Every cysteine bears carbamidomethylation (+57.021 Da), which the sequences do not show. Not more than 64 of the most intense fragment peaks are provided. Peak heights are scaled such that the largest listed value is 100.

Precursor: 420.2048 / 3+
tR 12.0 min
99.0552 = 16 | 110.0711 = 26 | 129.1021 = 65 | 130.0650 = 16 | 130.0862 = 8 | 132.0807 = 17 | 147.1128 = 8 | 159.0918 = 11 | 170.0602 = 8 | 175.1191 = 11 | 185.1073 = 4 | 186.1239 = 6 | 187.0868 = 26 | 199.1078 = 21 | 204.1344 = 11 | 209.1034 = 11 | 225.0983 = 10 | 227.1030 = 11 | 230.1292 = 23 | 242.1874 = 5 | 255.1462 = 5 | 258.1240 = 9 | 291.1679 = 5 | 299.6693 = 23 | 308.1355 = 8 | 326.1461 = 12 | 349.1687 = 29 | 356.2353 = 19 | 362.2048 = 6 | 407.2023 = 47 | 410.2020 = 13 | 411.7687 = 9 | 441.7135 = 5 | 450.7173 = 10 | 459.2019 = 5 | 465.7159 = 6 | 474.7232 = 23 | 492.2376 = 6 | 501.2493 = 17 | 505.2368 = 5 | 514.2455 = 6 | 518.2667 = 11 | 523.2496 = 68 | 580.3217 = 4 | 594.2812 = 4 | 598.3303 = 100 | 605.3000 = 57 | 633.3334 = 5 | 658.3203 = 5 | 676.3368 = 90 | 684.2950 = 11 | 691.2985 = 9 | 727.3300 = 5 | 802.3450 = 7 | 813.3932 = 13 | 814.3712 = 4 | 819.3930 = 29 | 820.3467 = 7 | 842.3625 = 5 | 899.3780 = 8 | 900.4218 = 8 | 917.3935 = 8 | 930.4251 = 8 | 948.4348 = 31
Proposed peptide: AWTSHASSQQR
Confidence in the match: 99%
Mods: none
Calculated monoisotopic mass: 1257.5850 Da
Cleavages seen: 8 of 10
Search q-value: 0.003
Matched peaks:
99.0552 = 16 "?" | 110.0711 = 26 "Imm-H" | 129.1021 = 65 "?" | 130.0650 = 16 "?" | 130.0862 = 8 "?" | 132.0807 = 17 "?" | 147.1128 = 8 "?" | 159.0918 = 11 "Imm-W" | 170.0602 = 8 "?" | 175.1191 = 11 "y1" | 185.1073 = 4 "?" | 186.1239 = 6 "?" | 187.0868 = 26 "?" | 199.1078 = 21 "?" | 204.1344 = 11 "?" | 209.1034 = 11 "?" | 225.0983 = 10 "?" | 227.1030 = 11 "?" | 230.1292 = 23 "a2" | 242.1874 = 5 "?" | 255.1462 = 5 "?" | 258.1240 = 9 "b2" | 291.1679 = 5 "?" | 299.6693 = 23 "?" | 308.1355 = 8 "TSH-H2O internal" | 326.1461 = 12 "TSH internal" | 349.1687 = 29 "?" | 356.2353 = 19 "?" | 362.2048 = 6 "?" | 407.2023 = 47 "y7++" | 410.2020 = 13 "?" | 411.7687 = 9 "?" | 441.7135 = 5 "y8-H2O++" | 450.7173 = 10 "y8++" | 459.2019 = 5 "?" | 465.7159 = 6 "?" | 474.7232 = 23 "?" | 492.2376 = 6 "y9-H2O++" | 501.2493 = 17 "?" | 505.2368 = 5 "?" | 514.2455 = 6 "?" | 518.2667 = 11 "y4" | 523.2496 = 68 "?" | 580.3217 = 4 "?" | 594.2812 = 4 "y10++" | 598.3303 = 100 "?" | 605.3000 = 57 "y5" | 633.3334 = 5 "?" | 658.3203 = 5 "y6-H2O" | 676.3368 = 90 "y6" | 684.2950 = 11 "?" | 691.2985 = 9 "?" | 727.3300 = 5 "?" | 802.3450 = 7 "?" | 813.3932 = 13 "y7" | 814.3712 = 4 "?" | 819.3930 = 29 "?" | 820.3467 = 7 "?" | 842.3625 = 5 "?" | 899.3780 = 8 "?" | 900.4218 = 8 "y8" | 917.3935 = 8 "?" | 930.4251 = 8 "?" | 948.4348 = 31 "?"
Probably co-isolated: GGVPEADRDASGK/3 at m/z 420.21, with y1 147.1128, y2 204.1344, y3 291.1679, y4 362.2048, y6 633.3334, y8 819.3930, y9 948.4348

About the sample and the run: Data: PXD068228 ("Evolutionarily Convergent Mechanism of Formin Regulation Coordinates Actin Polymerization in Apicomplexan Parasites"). The analysed material came from Toxoplasma gondii ME49. Sample details: strain: ME49; extract: in-gel tryptic digest. Digestion enzyme: trypsin. The instrument was Orbitrap Eclipse.